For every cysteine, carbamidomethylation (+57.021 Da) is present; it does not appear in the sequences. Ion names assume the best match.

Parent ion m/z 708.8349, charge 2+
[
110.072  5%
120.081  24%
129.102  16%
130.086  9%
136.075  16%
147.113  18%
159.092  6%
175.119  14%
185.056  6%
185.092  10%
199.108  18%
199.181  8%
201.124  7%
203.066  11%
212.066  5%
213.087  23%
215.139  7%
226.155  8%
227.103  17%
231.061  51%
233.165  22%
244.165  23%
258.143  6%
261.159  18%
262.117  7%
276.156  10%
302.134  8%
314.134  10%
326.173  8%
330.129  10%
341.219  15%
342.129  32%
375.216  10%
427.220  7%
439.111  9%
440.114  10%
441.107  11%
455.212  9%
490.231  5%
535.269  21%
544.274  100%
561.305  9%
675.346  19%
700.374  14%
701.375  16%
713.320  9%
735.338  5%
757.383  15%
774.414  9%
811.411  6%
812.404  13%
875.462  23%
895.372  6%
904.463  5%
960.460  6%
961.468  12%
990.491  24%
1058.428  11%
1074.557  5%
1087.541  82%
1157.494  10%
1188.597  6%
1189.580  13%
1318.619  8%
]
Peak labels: 129.102 [y1-H2O]; 130.086 [y1-NH3]; 147.113 [y1]; 159.092 [imm(W)]; 185.092 [internal PD-CO]; 201.124 [internal TV]; 203.066 [a2]; 213.087 [internal PD]; 231.061 [b2]; 258.143 [y2-H2O]; 276.156 [y2]; 302.134 [a3]; 314.134 [internal PDT]; 330.129 [b3]; 535.269 [y9-H2O++]; 544.274 [y9++]; 561.305 [y4]; 675.346 [y5]; 713.320 [internal PDTVNW]; 757.383 [y6-NH3]; 774.414 [y6]; 875.462 [y7]; 990.491 [y8]; 1087.541 [y9]
Putative peptide: DDVPDTVNWVEK
Confidence: 0.99
Modifications: none
Chemical formula: C62H93N15O23
Error: -1.1 ppm
Share of listed intensity explained: 53%
Backbone bonds with an ion: 9 of 11
Organism: Psylliodes chrysocephalus
Neutral mass: 1415.655 Da
Termini: one end was not made by the enzyme
Residues the ladder does not order: W9-V10

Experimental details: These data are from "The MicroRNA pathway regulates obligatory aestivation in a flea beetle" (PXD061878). Species sampled: Psylliodes chrysocephalus. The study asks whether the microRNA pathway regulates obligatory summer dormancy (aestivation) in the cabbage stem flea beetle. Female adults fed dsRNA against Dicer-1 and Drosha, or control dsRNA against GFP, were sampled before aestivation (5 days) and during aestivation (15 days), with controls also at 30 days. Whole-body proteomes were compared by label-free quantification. Recorded for this sample: material: whole body, adult females (pool of 4). Digested with trypsin. MS2 spectra: HCD, acquired on Q Exactive.